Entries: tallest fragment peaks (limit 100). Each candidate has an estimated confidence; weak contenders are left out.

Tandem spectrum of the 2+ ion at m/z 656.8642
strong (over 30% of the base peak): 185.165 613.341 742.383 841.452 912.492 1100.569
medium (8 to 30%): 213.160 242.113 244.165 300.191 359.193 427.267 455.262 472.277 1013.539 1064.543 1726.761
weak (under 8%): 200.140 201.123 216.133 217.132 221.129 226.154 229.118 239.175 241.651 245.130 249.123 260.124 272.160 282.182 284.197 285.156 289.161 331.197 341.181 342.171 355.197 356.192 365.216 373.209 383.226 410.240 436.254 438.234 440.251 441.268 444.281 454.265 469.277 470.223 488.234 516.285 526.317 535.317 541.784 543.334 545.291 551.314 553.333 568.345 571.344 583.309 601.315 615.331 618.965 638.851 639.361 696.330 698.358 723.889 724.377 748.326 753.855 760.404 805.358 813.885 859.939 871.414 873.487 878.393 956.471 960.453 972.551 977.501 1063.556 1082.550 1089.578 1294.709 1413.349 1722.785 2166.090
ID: VLSTAVEPNLGGR
Confidence: 99%
Also possible: none
PTMs: none; Elemental formula: C56H97N17O19; Matched intensity: 71%; Bonds covered: 8 of 12; From protein: Uncharacterized protein (NEMVEDRAFT_v1g233881, A7RFJ9); Precursor neutral mass: 1311.714 Da
Assigned peaks:
289.161  y3
516.285  y5
613.341  y6
742.383  y7
841.452  y8
912.492  y9
1013.539  y10
1100.569  y11
213.160  b2
300.191  b3
472.277  b5
571.344  b6
724.377  y7-H2O
1082.550  y11-H2O
541.784  y11-H2O++
282.182  b3-H2O
383.226  b4-H2O
454.265  b5-H2O
553.333  b6-H2O
185.165  a2
444.281  a5
201.123  int(LS)
229.118  int(VE)
242.113  int(STA-H2O)
260.124  int(STA)
272.160  int(TAV)
285.156  int(NLG)
359.193  int(STAV)
373.209  int(LSTA)

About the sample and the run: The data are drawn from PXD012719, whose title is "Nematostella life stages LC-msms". Organism of origin: Nematostella vectensis. The digest was prepared with trypsin. Spectrometer: Q Exactive. Processing: isotope clusters collapsed and converted to charge 1; other peaks left as measured.